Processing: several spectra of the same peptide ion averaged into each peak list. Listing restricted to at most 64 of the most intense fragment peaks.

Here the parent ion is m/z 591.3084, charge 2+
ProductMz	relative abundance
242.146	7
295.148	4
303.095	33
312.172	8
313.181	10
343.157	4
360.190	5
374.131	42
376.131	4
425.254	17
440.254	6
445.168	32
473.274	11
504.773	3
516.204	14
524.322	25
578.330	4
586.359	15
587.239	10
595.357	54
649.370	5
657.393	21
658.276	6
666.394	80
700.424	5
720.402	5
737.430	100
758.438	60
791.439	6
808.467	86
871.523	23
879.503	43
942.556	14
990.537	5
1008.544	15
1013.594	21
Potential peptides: {"(+42.01)-MEAAAAAVLHR": "99%"}
Mods: acetylation on the N-terminus
Elemental formula: C50H84N16O15S
Matched intensity: 78%
Stretches of unproven order: H10-R11
Assignments:
737.430,y7
808.467,y8
666.394,y6
595.357,y5
879.503,y9
374.131,b3
303.095,b2
445.168,b4
524.322,y4
425.254,y3
1008.544,y10
516.204,b5
313.181,internal-AAAV
587.239,b6
312.172,y2
242.146,internal-AAV
440.254,y9²⁺
791.439,y8-NH3
658.276,b7
720.402,y7-NH3
649.370,y6-NH3
990.537,y10-H2O
578.330,y5-NH3
295.148,y2-NH3
343.157,internal-EAAA
504.773,y10²⁺

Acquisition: The sample under study is from Zea mays. Fragmentation | CID.